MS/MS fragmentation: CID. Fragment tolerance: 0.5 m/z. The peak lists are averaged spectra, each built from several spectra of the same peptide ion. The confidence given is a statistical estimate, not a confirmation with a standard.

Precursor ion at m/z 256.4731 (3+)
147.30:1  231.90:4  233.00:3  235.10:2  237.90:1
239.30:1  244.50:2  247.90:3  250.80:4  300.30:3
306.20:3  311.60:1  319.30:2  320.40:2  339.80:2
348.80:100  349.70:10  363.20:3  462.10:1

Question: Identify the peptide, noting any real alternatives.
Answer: APHVSEK (prob. 99%)

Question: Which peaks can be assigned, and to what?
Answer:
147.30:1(?)  231.90:4(y4 2+)  233.00:3(?)  235.10:2(?)  237.90:1(?)
239.30:1(?)  244.50:2(?)  247.90:3(?)  250.80:4(?)  300.30:3(y5 2+)
306.20:3(b3)  311.60:1(?)  319.30:2(?)  320.40:2(?)  339.80:2(y6-H2O 2+)
348.80:100(y6 2+)  349.70:10(?)  363.20:3(y3)  462.10:1(?)